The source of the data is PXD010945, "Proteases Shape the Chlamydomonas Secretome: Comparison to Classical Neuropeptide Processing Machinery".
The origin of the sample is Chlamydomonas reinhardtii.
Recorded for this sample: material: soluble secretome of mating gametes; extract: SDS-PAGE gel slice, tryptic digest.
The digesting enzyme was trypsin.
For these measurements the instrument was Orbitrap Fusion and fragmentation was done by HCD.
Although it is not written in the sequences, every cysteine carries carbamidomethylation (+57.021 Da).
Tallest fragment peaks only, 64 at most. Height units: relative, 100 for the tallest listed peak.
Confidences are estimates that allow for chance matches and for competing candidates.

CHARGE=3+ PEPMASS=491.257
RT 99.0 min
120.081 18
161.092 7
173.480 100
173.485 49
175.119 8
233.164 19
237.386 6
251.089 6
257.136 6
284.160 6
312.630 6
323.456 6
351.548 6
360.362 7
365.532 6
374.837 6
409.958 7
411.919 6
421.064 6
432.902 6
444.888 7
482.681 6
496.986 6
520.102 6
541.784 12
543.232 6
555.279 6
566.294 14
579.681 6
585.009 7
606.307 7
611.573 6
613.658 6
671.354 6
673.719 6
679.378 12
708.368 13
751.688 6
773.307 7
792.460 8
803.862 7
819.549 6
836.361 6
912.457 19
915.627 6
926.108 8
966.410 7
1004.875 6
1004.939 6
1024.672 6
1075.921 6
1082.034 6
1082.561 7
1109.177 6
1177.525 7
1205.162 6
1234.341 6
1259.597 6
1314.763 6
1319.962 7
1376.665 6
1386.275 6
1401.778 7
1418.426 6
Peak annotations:
120.081	immonium F
175.119	y1+
233.164	a2+
541.784	y9++
606.307	y10++
708.368	y5+
912.457	y7+
1082.561	y9+
Suggested sequence: LFEGLGFEEFKR - 0.90
Molecular formula: C70H102N16O19
Matched intensity: 17%
Bonds covered: 5 of 11
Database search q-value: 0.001
Protein: N-acetyltransferase domain-containing protein (CHLRE_03g184151v5, A0A2K3DXZ1)
Protein positions: 72-83
Observed mass: 1470.749 Da
Residues whose order the peaks leave open: L1-F2, G4-L5, G6-F7, E8-K11